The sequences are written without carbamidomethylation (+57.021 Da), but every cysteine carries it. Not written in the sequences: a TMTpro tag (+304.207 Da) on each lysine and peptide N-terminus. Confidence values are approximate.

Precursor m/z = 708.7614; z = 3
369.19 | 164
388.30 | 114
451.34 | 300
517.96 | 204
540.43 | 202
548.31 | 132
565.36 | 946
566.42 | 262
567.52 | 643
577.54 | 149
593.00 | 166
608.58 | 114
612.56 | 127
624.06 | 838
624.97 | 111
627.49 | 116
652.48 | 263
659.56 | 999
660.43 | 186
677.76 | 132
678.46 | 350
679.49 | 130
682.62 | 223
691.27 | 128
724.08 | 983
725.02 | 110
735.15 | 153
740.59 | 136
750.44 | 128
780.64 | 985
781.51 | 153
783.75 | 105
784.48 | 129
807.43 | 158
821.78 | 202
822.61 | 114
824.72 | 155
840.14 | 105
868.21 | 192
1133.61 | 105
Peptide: NIFLNQVLAEINK, 0.90
Formula: C85[13C]14H164N20[15N]4O26
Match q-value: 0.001
Precursor neutral mass: 2123.262 Da
Residues the ladder does not order: N1-Q6
Assigned peaks:
451.34: y1+
565.36: y2+
678.46: y3+
807.43: y4+
517.96: b6++
1133.61: b7+
567.52: b7++
624.06: b8++
659.56: b9++
724.08: b10++
780.64: b11++
548.31: y2-NH3+
566.42: y2+ 13C

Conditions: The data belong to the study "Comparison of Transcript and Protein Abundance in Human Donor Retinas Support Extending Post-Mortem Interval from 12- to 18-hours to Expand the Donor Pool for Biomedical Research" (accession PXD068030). Organism: Homo sapiens. Sample details: material: retina (macular punch inferior to fovea); mixed in multiplex: post-mortem interval 12 h and 18 h, 7 donors; fraction: high pH fraction 34% acetonitrile. Proteins were cut into peptides with trypsin. Which instrument and fragmentation? Orbitrap Eclipse and CID. Fragment masses are of low resolution, good to about 0.5 m/z.